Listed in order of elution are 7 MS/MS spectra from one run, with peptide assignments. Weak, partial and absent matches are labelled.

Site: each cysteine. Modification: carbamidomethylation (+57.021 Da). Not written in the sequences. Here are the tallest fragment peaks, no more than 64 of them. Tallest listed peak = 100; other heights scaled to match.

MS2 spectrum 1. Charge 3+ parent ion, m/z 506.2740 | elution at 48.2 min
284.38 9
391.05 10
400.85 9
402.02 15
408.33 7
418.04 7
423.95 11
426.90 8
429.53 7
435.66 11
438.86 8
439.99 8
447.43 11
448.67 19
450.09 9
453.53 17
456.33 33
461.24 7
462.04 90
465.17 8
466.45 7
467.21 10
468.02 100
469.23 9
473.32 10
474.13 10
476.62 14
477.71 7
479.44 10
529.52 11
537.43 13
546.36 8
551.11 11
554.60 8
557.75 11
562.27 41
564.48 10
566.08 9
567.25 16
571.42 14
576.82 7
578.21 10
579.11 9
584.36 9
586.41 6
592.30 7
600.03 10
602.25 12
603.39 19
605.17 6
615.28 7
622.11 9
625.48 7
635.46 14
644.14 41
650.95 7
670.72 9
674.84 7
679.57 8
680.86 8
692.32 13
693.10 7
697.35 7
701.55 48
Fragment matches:
473.32	y5
602.25	y6
546.36	y10++
402.02	b7++
650.95	b12++
468.02	y13+++ or b13+++
701.55	y13++ or b13++
Top candidate: DGPRKFTIEKAGTP
Conf.: 0.75
Next best: none in contention
Measured neutral mass: 1515.800 Da

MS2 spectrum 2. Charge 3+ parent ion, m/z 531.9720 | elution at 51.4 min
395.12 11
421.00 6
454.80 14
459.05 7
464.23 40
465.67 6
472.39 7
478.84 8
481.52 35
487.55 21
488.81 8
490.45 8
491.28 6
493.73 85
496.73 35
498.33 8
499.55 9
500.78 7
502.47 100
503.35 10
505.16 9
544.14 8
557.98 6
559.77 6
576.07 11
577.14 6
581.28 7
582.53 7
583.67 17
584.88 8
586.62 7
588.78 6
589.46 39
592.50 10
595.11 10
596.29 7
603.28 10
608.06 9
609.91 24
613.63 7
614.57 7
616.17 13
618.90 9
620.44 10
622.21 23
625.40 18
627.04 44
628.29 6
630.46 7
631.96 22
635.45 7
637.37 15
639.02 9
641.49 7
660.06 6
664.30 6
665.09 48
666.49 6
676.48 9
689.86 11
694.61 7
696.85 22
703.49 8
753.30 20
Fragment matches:
589.46	y5
493.73	y12+++
620.44	b5
502.47	b12+++
603.28	b10++ or b5-NH3
Top candidate: DFKKTEKKVTWLA
Conf.: 0.60
Next best: none in contention
Measured neutral mass: 1592.894 Da

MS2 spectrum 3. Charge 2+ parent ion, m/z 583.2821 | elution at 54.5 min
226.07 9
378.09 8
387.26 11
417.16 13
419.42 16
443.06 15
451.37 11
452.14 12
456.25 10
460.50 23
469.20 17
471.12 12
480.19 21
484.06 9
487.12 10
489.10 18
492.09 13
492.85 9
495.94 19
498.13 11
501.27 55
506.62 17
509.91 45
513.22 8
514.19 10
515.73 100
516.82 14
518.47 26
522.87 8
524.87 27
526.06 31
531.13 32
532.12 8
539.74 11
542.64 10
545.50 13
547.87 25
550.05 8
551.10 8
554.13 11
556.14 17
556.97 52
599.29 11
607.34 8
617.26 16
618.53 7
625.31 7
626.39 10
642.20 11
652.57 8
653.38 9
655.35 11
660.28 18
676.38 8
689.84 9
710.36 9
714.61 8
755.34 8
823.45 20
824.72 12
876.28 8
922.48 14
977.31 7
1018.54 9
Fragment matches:
419.42	y4
607.34	y6
509.91	y10-H2O++
460.50	a4
Top candidate: [Acetyl]-STKEATSETAV
Conf.: 0.85
Next best: none in contention
Molecular formula: C47H80N12O22; Mass error: -1.2 ppm; Measured neutral mass: 1164.550 Da

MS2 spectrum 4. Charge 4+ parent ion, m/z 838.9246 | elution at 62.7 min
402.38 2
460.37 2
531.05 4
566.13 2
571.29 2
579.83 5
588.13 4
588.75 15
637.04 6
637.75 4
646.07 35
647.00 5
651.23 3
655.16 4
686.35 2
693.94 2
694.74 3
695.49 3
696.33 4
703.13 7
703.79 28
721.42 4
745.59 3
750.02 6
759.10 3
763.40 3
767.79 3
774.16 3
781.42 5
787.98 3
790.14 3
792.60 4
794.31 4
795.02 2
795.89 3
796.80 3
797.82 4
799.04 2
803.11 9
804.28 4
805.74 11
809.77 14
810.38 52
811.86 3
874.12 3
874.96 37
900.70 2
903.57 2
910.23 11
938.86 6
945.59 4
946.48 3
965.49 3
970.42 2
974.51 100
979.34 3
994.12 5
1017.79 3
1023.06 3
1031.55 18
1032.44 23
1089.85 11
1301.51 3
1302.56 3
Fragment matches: none made
Top candidate: none found
Measured neutral mass: 3351.669 Da

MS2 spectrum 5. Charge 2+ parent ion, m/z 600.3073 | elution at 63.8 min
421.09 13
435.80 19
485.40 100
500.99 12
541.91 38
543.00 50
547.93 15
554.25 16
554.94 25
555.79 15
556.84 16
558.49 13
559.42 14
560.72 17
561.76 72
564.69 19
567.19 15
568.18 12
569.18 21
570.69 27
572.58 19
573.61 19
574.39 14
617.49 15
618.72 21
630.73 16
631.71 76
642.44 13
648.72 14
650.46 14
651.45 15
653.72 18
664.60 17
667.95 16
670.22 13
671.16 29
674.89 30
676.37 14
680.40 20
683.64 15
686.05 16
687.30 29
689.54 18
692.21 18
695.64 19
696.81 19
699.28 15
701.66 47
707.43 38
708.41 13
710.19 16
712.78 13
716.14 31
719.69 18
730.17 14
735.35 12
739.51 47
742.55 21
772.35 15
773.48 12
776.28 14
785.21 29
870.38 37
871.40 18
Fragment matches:
707.43	y6
870.38	y7
485.40	y8++
543.00	y9++
708.41	y6 isotope
871.40	y7 isotope
Top candidate: DDVYIRGFSK
Conf.: 0.60
Next best: none in contention
Measured neutral mass: 1198.600 Da

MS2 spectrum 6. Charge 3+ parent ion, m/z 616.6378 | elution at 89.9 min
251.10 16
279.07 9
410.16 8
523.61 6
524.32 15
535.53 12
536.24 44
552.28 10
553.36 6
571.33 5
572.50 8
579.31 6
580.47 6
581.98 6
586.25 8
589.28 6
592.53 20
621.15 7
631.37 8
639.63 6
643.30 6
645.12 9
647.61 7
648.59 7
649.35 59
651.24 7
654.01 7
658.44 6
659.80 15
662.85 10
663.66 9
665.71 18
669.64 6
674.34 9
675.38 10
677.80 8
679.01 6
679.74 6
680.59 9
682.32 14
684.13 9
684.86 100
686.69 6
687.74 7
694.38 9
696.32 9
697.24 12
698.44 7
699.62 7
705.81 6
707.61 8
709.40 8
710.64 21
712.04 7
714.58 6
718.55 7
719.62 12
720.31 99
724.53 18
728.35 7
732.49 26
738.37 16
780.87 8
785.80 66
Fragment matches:
536.24	y8++
592.53	y9++
684.86	y11++
720.31	y12++
785.80	y13++
279.07	b2
410.16	b3
552.28	b5
682.32	y5-H2O
694.38	b12-H2O++
251.10	a2
Top candidate: DYMAALIPCIKERMH
Conf.: 0.95
Next best: none in contention
Molecular formula: C80H130N22O22S3; Mass error: +1.3 ppm; Measured neutral mass: 1846.892 Da

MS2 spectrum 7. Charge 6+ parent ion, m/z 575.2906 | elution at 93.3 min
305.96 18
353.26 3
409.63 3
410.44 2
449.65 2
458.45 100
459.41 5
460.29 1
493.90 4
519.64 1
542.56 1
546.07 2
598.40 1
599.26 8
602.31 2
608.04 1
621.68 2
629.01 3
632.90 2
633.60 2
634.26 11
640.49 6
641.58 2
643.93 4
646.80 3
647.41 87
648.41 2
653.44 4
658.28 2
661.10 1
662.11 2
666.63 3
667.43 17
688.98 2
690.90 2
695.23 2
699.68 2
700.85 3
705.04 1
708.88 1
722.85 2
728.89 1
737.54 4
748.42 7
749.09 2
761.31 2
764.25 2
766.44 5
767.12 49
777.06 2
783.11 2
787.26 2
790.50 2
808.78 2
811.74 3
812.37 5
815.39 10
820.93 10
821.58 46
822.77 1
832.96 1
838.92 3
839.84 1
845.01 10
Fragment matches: none made
Top candidate: no peptide assigned
Measured neutral mass: 3445.700 Da

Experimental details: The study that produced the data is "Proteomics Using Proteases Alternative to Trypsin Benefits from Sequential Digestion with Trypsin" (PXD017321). The sample material stems from Schizosaccharomyces pombe OY26. The study compares proteases alternative to trypsin (elastase, AspN, GluC, chymotrypsin, proteinase K), alone or in sequential digestion with trypsin, for protein identification and sequence coverage in fission yeast whole cell lysates. The runs deposited here are replicate digests of one lysate with AspN or GluC. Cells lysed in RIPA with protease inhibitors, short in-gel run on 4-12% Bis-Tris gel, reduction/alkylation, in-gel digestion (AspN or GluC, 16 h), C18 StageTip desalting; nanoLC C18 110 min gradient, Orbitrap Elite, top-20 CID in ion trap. Sample conditions: strain: oy26; material: whole cell lysate; extract: in-gel digest with AspN. Proteins were digested with Asp-N. Instrument: LTQ Orbitrap Elite, CID. The fragment scans are low resolution (about ±0.5 m/z).